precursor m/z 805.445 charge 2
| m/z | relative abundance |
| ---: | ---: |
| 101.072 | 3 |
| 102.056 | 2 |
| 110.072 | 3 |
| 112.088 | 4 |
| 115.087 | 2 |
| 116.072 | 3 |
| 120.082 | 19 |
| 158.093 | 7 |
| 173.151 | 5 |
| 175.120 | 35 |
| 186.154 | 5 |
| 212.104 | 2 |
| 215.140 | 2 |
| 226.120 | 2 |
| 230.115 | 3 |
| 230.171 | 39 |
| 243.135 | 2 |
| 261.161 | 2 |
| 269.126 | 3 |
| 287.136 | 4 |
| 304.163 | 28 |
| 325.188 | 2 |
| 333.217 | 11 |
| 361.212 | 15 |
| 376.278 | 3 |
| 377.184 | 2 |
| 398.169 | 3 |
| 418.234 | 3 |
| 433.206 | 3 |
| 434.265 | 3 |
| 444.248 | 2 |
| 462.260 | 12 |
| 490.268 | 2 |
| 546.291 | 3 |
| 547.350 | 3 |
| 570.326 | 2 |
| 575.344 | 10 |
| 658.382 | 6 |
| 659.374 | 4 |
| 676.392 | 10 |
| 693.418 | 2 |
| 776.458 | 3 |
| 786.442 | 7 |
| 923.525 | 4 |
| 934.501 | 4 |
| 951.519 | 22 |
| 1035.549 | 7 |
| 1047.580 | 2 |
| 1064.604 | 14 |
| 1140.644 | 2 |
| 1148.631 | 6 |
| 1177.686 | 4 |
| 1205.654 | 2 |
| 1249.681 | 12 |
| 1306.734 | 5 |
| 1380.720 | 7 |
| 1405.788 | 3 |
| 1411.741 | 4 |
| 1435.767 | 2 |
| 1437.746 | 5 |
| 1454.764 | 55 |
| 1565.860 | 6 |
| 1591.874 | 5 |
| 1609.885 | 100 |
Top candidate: [TMT6plex]-MTLTQFLIEER (very strong, 99%)
PTMs: a TMT 6/10/11-plex tag on the N-terminus; Chemical formula: C69[13C]4H121N16[15N]O21S; Monoisotopic mass: 1608.8748 Da; Share of listed intensity explained: 77%; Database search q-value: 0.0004; Stretches of unproven order: Q5-F6
Peak annotations: 175.120 y1; 304.163 y2; 433.206 y3; 546.291 y4; 659.374 y5; 934.501 y7; 1035.549 y8; 1148.631 y9; 1249.681 y10; 361.212 b1; 462.260 b2; 575.344 b3; 676.392 b4; 951.519 b6; 1064.604 b7; 1177.686 b8; 1306.734 b9; 1435.767 b10; 158.093 y1-NH3; 287.136 y2-NH3; 444.248 b2-H2O; 658.382 b4-H2O; 786.442 b5-H2O; 1047.580 b7-NH3; 333.217 a1; 434.265 a2; 547.350 a3; 923.525 a6; 1609.885 parent; 212.104 int(TQ-H2O); 215.140 int(TL); 230.115 int(TQ); 243.135 int(IE); 261.161 int(FL); 377.184 int(TQF); 490.268 int(LTQF); 101.072 Q immonium; 102.056 E immonium; 112.088 R-NH3 immonium; 120.082 F immonium; 230.171 tag ion

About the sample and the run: The sample analysed here came from Cupriavidus necator H16. Experimental condition: strain: H16; material: cells. Proteins were subjected to digestion with trypsin. The instrument used was Q Exactive. Peaks come from MaxQuant's processed lists, in which most multiply charged fragments are given as 1+.